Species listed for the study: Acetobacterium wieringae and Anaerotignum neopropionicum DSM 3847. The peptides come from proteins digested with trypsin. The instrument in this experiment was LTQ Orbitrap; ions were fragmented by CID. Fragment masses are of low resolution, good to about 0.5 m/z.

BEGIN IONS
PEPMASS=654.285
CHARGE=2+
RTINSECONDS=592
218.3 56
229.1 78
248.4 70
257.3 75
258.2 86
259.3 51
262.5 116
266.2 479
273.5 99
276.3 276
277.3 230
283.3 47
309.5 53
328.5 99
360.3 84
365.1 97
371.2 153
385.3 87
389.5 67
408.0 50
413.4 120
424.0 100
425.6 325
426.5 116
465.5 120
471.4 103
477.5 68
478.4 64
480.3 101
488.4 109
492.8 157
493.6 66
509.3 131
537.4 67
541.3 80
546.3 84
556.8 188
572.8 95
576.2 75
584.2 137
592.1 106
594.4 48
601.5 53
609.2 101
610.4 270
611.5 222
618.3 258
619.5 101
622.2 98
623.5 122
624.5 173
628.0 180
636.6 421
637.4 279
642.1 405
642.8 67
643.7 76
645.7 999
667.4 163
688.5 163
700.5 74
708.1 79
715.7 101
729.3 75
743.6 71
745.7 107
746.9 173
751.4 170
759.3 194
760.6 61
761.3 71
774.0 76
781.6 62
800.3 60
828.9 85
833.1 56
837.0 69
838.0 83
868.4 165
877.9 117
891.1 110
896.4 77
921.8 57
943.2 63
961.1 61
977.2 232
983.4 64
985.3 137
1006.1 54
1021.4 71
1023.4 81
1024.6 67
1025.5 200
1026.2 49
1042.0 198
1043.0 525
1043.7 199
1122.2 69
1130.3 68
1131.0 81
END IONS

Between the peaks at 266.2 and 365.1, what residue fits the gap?
The difference is 98.9, which corresponds to valine (V), residue mass 99.1.

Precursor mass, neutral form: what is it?
(m/z − 1.00728) × 2 = 1306.555 Da.

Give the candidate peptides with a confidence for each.
* GAGVQGSQNGSVSC[Carbamidomethyl] (confidence 99%)

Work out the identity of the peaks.
266.2: y2; 365.1: y3; 943.2: b11; 1023.4: y10

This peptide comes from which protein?
Propanediol dehydratase large subunit (pduC, A0A1F2PG46, Acetobacterium wieringae), residues 289 to 302.

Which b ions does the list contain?
b11.

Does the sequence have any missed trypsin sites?
Zero.